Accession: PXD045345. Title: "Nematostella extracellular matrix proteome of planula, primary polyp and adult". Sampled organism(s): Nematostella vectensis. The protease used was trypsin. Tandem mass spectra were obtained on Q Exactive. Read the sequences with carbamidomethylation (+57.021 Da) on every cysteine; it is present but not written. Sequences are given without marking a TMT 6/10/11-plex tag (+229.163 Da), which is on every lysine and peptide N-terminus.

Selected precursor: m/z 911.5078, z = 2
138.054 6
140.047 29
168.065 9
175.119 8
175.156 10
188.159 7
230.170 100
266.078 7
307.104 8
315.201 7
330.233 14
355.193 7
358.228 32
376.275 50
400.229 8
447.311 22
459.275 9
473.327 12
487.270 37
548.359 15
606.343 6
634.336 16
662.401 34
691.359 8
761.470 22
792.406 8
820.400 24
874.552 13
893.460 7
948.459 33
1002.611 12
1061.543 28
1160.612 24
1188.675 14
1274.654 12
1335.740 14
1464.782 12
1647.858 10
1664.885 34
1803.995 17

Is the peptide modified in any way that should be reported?
None to report.

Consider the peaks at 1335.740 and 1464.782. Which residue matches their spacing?
A residue mass of 129.043, that of glutamate (E), matches the observed gap of 129.042.

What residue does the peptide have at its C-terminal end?
The residue is lysine (K).

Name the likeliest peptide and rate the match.
QEFGEQLLNSAK
Probability correct: 99%

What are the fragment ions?
376.275 = y1, 447.311 = y2, 761.470 = y5, 874.552 = y6, 1002.611 = y7, 1188.675 = y9, 1335.740 = y10, 1464.782 = y11, 358.228 = b1, 487.270 = b2, 634.336 = b3, 691.359 = b4, 820.400 = b5, 948.459 = b6, 1061.543 = b7, 330.233 = a1, 459.275 = a2, 606.343 = a3, 792.406 = a5, 230.170 = whole tag

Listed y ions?
y1, y2, y5, y6, y7, y9, y10 and y11.

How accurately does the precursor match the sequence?
Calculated m/z: 911.5092; error: -1.5 ppm.